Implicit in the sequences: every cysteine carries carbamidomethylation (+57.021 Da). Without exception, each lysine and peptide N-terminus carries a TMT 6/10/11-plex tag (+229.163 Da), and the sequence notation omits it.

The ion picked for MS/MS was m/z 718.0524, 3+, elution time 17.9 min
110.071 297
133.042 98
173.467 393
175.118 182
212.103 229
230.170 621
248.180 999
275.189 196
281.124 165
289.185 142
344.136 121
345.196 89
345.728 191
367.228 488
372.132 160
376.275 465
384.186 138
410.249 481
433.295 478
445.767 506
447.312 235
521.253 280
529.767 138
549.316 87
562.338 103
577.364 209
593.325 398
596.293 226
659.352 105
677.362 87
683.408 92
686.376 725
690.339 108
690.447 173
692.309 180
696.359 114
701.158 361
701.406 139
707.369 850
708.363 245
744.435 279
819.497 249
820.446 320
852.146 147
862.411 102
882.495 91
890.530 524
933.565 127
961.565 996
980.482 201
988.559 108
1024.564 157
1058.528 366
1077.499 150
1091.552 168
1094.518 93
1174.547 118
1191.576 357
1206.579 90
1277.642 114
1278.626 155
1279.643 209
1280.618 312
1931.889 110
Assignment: HPLLEAAPNCLNCGK
Confidence: secure, 99%
Chemical formula: C87[13C]8H156N24[15N]2O26S2; Calculated monoisotopic mass: 2151.1335 Da; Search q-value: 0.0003; Protein's organism: Chaetomium thermophilum; Residues the ladder does not order: P2-L3
Peak identities: 110.07 imm(H), 133.04 imm(C(cam)), 212.10 internal PN, 230.17 tag ion, 289.19 b3++, 345.73 b4++, 367.23 b1, 372.13 internal PNC, 376.28 y1, 410.25 b5++, 433.30 y2, 445.77 b6++, 577.36 b3, 593.33 y3, 596.29 y8++, 690.34 y4-NH3, 690.45 b4, 707.37 y4, 819.50 b5, 820.45 y5, 890.53 b6, 933.57 a7, 961.57 b7, 980.48 y6, 1077.50 y7-NH3, 1094.52 y7, 1174.55 y8-NH3, 1191.58 y8

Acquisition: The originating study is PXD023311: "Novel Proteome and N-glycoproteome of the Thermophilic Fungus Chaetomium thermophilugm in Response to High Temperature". The sample is from Thermochaetoides thermophila. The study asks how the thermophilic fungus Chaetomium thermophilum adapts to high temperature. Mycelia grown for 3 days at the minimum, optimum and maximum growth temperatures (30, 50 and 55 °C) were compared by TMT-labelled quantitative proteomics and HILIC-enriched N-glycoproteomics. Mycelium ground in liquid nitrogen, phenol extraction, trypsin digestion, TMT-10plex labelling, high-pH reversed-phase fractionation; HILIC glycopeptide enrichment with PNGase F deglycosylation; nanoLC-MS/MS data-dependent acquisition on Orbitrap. Sample conditions: strain: CGMCC 3.17990; material: mycelium; medium: CCM medium; time: 3 days growth; temperature: 30, 50 and 55 °C mixed in one TMT set; fraction: 13. The protease used was trypsin. Run on Q Exactive Plus, fragmented with HCD.